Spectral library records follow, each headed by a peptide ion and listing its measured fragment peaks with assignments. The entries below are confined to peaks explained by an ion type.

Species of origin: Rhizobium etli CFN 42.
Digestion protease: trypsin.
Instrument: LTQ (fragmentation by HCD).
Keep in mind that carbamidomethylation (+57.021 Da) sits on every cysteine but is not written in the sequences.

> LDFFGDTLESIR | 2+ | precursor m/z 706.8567
120.081 | 61 [immonium F]; 175.119 | 18 [y1]; 201.124 | 9 [a2]; 229.119 | 24 [b2];
375.236 | 9 [y3]; 376.188 | 16 [b3]; 504.278 | 9 [y4]; 617.362 | 9 [y5];
718.410 | 24 [y6]; 833.437 | 13 [y7]; 872.450 | 7 [y8-H2O]; 890.459 | 100 [y8];
1037.529 | 59 [y9]; 1184.597 | 20 [y10]; 1299.624 | 13 [y11]
Probability: 99%

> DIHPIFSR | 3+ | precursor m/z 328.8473
110.072 | 84 [immonium H]; 120.081 | 98 [immonium F]; 158.093 | 37 [y1-NH3]; 175.119 | 100 [y1];
201.124 | 53 [a2]; 235.119 | 23 [int(HP)]; 245.125 | 18 [y2-NH3]; 251.151 | 28 [int(IH)];
262.152 | 83 [y2]; 366.179 | 13 [b3]; 409.220 | 79 [y3]; 522.304 | 18 [y4];
619.358 | 61 [y5]
Probability: 99%

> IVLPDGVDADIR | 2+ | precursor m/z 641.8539
175.119 | 9 [y1]; 185.165 | 34 [a2]; 213.088 | 6 [int(PD)]; 213.160 | 58 [b2];
288.204 | 35 [y2]; 326.244 | 5 [b3]; 474.268 | 7 [y4]; 479.237 | 37 [y9++];
535.779 | 13 [y10++]; 589.296 | 9 [y5]; 860.412 | 18 [y8]; 957.466 | 100 [y9];
1070.550 | 18 [y10]
Probability: 99%

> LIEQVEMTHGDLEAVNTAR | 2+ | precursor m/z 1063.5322
175.119 | 14 [y1]; 199.181 | 19 [a2]; 227.176 | 19 [b2]; 240.098 | 9 [int(EQ-H2O)];
246.155 | 5 [y2]; 258.108 | 14 [int(EQ)]; 339.167 | 9 [int(EQV-H2O)]; 356.218 | 13 [b3];
357.177 | 11 [int(EQV)]; 461.247 | 20 [y4]; 484.276 | 17 [b4]; 583.344 | 16 [b5];
631.353 | 27 [y6]; 712.386 | 16 [b6]; 760.395 | 6 [y7]; 772.362 | 12 [y14++];
821.896 | 15 [y15++]; 873.478 | 36 [y8]; 885.925 | 13 [y16++]; 941.438 | 12 [y17-H2O++];
950.449 | 33 [y17++]; 988.503 | 16 [y9]; 1006.991 | 10 [y18++]; 1045.527 | 100 [y10];
1054.529 | 23 [precursor-H2O++]; 1081.534 | 5 [b9]; 1182.586 | 88 [y11]; 1283.635 | 57 [y12];
1414.672 | 39 [y13]; 1543.722 | 52 [y14]; 1642.788 | 21 [y15]
Probability: 99%

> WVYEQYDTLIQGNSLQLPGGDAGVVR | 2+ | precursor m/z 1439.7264
136.076 | 4 [immonium Y]; 159.092 | 3 [immonium W]; 175.119 | 10 [y1]; 258.161 | 10 [a2];
274.188 | 4 [y2]; 286.156 | 10 [b2]; 293.114 | 7 [int(YE)]; 407.157 | 3 [int(QYD)];
421.173 | 10 [int(YEQ)]; 430.278 | 5 [y4]; 449.219 | 4 [b3]; 501.316 | 32 [y5];
578.262 | 3 [b4]; 706.319 | 4 [b5]; 730.385 | 5 [y8]; 810.416 | 4 [y9-NH3];
827.439 | 100 [y9]; 869.386 | 3 [b6]; 940.523 | 22 [y10]; 1051.559 | 5 [y11-NH3];
1068.583 | 10 [y11]; 1181.667 | 5 [y12]; 1198.543 | 3 [b9]; 1199.551 | 4 [b9 13C];
1268.700 | 8 [y13]; 1269.703 | 9 [y13 13C]; 1382.744 | 4 [y14]; 1383.744 | 5 [y14 13C];
1550.803 | 8 [y16-NH3]; 1551.801 | 9 [y16-NH3 13C]; 1567.824 | 13 [y16]; 1568.826 | 19 [y16 13C];
1680.910 | 8 [y17]; 1681.909 | 14 [y17 13C]
Probability: 99%